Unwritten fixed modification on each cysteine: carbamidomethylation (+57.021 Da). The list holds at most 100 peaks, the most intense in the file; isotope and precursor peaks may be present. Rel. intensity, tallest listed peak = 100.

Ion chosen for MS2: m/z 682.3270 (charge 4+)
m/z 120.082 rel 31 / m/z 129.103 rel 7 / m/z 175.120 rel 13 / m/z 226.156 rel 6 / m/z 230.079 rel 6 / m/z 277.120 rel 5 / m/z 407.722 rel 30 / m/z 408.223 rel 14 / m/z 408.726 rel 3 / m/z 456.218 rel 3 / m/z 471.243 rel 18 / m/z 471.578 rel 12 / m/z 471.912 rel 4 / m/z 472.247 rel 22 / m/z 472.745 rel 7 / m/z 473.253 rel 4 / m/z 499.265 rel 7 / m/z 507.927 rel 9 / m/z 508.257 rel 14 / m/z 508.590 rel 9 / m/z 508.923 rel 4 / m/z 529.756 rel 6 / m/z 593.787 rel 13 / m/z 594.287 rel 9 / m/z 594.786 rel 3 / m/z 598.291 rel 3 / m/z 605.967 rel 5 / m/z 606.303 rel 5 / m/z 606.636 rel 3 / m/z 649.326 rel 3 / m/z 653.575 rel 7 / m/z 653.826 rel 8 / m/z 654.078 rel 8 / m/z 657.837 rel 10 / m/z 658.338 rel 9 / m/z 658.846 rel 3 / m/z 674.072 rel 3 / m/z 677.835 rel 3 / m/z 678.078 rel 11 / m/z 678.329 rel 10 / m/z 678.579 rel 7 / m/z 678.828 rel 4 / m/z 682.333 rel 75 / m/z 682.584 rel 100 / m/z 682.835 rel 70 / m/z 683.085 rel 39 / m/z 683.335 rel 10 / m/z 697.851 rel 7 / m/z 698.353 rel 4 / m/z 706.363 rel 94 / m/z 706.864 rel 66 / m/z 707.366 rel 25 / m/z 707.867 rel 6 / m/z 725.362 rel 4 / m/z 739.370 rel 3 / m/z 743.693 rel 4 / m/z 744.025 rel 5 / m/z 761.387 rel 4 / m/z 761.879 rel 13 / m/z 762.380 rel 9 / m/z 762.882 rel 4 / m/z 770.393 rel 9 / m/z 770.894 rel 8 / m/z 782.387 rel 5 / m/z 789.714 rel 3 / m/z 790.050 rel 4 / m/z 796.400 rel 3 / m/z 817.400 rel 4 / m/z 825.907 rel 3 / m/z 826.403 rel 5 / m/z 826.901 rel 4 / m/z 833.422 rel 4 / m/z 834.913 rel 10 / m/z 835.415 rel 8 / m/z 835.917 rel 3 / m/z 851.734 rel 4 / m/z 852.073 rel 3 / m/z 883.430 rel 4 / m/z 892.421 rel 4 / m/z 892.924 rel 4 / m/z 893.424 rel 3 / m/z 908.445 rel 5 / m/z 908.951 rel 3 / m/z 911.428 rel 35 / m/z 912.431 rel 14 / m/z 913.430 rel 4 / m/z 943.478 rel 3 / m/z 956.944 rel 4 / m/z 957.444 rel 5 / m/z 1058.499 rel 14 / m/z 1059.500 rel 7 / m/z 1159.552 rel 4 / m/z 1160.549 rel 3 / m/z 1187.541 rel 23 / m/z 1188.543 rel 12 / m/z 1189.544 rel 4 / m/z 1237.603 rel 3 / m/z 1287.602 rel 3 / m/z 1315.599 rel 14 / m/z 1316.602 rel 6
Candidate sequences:
- DNLRPEGEFEQPKQDEWRPAER: 0.99
Formula: C117H176N36O40; Theoretical neutral mass: 2725.2845 Da; Precursor mass error: -2.0 ppm; Matched intensity: 89%; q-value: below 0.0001; Measured neutral mass: 2725.279 Da
Fragment matches: 120.082 is immonium F, 175.120 is y1, 226.156 is int PK, 230.079 is b2, 277.120 is int EF, 407.722 is y6 2+, 408.223 is y6 2+ iso1, 408.726 is y6 2+ iso2, 456.218 is b8 2+, 471.243 is y11 3+, 471.578 is y11 3+ iso1, 471.912 is y11 3+ iso2, 499.265 is b4, 529.756 is b9 2+, 593.787 is y9 2+, 594.287 is y9 2+ iso1, 594.786 is y9 2+ iso2, 598.291 is int PKQDE, 605.967 is y14 3+, 606.303 is y14 3+ iso1, 606.636 is y14 3+ iso2, 649.326 is y10-NH3 2+, 653.575 is y21 4+, 653.826 is y21 4+ iso1, 654.078 is y21 4+ iso2, 657.837 is y10 2+, 658.338 is y10 2+ iso1, 658.846 is y10 2+ iso2, 677.835 is precursor-H2O 4+, 678.078 is precursor-NH3 4+, 678.329 is precursor-NH3 4+ iso1, 678.579 is precursor-NH3 4+ iso2, 678.828 is precursor-NH3 4+ iso3, 682.333 is precursor 4+, 682.584 is precursor 4+ iso1, 682.835 is precursor 4+ iso2, 683.085 is precursor 4+ iso3, 697.851 is y11-NH3 2+, 698.353 is y11-NH3 2+ iso1, 706.363 is y11 2+, 706.864 is y11 2+ iso1, 707.366 is y11 2+ iso2, 707.867 is y11 2+ iso3, 725.362 is b6, 761.387 is y12-H2O 2+, 761.879 is b13-H2O 2+, 762.380 is b13-H2O 2+ iso1, 762.882 is b13-H2O 2+ iso2, 770.393 is y12 2+, 770.894 is y12 2+ iso1, 782.387 is b7, 825.907 is b14-H2O 2+, 826.403 is b14-NH3 2+, 826.901 is b14-NH3 2+ iso1, 834.913 is b14 2+, 835.415 is b14 2+ iso1, 835.917 is b14 2+ iso2, 883.430 is a8, 892.421 is b15 2+, 892.924 is b15 2+ iso1, 893.424 is b15 2+ iso2, 908.445 is y14 2+, 908.951 is y14 2+ iso1, 911.428 is b8, 912.431 is b8 iso1, 913.430 is b8 iso2, 943.478 is y7, 956.944 is b16 2+, 957.444 is b16 2+ iso1, 1058.499 is b9, 1059.500 is b9 iso1, 1159.552 is a10, 1160.549 is a10 iso1, 1187.541 is b10, 1188.543 is b10 iso1, 1189.544 is b10 iso2, 1287.602 is a11, 1315.599 is b11, 1316.602 is b11 iso1

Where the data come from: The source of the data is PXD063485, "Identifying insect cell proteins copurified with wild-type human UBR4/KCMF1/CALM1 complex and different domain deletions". Sampled organism(s): Trichoplusia ni. The sample: strain: High Five cells; material: purified recombinant human UBR4/KCMF1/CALM1 complex with copurified insect proteins; extract: HisTrap affinity and size-exclusion purification. The digest was prepared with trypsin. Acquisition details: instrument Orbitrap Exploris 480, fragmentation HCD.